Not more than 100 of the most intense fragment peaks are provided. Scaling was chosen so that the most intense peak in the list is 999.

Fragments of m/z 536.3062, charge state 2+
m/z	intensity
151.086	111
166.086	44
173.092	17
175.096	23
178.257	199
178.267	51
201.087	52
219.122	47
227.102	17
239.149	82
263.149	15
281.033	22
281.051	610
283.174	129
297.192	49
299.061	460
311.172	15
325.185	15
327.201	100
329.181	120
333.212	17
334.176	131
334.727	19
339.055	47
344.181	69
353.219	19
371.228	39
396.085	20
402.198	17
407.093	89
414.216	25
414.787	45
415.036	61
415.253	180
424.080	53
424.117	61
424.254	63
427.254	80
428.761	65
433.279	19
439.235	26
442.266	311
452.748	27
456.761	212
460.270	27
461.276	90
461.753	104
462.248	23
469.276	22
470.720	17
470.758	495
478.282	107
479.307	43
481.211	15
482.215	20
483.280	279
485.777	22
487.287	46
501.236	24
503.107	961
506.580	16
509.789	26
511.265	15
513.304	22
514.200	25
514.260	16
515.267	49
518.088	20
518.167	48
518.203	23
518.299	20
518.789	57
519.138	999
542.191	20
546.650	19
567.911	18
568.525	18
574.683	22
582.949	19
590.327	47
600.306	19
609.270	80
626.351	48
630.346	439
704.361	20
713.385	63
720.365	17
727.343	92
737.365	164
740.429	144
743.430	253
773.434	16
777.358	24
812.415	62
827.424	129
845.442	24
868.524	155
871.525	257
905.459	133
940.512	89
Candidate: AEKLPSSNLL - 99%
Modified residues: none | Error: +0.6 ppm | Backbone bonds with an ion: 7 of 9 | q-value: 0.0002 | From protein: Starch-binding domain-containing protein 1 (STBD1, O95210) | Protein positions: 170-179 | Residues the ladder does not order: A1-E2, P5-S6
Fragment annotation:
a2: 173.09
b2: 201.09
b3-H2O: 311.17
b3: 329.18
internal-EKL-H2O: 353.22
internal-EKL: 371.23
internal-SSNL: 402.20
b8^2: 414.22
b4-H2O: 424.25
b4: 442.27
b9-H2O^2: 461.75
b9-NH3^2: 462.25
b9^2: 470.76
b6: 626.35
y6: 630.35
b7: 713.39
y7: 743.43
b8: 827.42
y8: 871.53
b9: 940.51

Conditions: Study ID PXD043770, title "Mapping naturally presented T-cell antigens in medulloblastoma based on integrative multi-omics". Species: Homo sapiens. Prep note: protease digestion skipped. The spectra come from Orbitrap Fusion Lumos, and fragmentation was by CID.